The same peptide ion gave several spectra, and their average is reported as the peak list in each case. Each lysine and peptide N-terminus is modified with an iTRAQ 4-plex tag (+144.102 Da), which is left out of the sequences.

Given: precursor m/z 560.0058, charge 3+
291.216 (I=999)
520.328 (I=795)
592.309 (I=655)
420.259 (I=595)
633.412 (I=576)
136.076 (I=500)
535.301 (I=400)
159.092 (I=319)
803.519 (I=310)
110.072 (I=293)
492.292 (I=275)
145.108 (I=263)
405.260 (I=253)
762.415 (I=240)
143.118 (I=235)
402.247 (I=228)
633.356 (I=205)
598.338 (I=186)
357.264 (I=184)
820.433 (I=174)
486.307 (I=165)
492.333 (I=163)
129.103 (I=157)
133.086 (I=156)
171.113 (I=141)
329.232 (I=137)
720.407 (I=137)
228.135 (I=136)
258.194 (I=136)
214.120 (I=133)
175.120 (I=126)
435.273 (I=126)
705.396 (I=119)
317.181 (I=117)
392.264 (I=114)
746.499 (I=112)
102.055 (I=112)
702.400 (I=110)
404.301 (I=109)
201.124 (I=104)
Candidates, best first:
  VLYIIGLGLGDEK 0.99
Formula: C73[13C]6H132N16[15N]2O21; Calculated monoisotopic mass: 1676.9956 Da; Bond coverage: 10 of 12; Stretches of unproven order: V1-L2, G10-D11
Peak assignments: imm. E 102.055; imm. Y 136.076; internal IG-CO 143.118; intact tag 145.108; internal IG 171.113; internal GLG 228.135; y1 291.216; b2 357.264; y2-H2O 402.247; y2 420.259; a3 492.333; b3 520.328; y4 592.309; b4 633.412; y5 705.396; b5 746.499; y6 762.415; b6 803.519

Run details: The sample material stems from Plasmodium falciparum. Fragmentation type: HCD.